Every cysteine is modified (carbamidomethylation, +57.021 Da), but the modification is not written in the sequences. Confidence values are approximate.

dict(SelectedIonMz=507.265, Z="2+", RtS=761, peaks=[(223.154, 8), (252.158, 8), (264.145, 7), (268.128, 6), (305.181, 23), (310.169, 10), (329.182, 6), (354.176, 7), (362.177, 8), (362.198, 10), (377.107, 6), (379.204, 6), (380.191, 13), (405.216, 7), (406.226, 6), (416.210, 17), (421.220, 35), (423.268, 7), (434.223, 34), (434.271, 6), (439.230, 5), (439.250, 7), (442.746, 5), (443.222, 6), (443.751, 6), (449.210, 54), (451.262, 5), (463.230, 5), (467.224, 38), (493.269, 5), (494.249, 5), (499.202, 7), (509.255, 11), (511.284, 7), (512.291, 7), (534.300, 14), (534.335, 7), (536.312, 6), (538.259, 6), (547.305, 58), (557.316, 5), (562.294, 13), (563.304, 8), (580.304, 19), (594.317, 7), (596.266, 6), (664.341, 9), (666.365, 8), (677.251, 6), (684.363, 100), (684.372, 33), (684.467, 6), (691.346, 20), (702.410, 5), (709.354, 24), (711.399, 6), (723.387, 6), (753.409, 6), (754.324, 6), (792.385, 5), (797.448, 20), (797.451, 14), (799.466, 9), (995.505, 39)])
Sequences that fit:
1. VETHLETGK [likely]
2. EVTHLETGK [unlikely]
These differ by one swap of neighbours.
Neutral mass: 1012.515 Da
Matched peaks, taking the likeliest candidate: 305.181 is y3+ | 380.191 is int(HLE) | 416.210 is y4-H2O+ | 434.223 is y4+ | 439.230 is a4+ | 449.210 is b4-H2O+ | 467.224 is b4+ | 547.305 is y5+ | 562.294 is b5-H2O+ | 580.304 is b5+ | 666.365 is y6-H2O+ | 684.363 is y6+ | 691.346 is b6-H2O+ | 709.354 is b6+ | 792.385 is b7-H2O+

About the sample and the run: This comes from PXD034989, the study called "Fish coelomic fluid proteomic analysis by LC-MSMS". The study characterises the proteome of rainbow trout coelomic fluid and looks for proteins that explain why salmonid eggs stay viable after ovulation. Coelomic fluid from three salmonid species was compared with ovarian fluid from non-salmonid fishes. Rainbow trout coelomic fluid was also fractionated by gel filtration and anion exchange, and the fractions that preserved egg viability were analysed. Protein digestion was performed with trypsin. Acquisition was done on timsTOF Pro.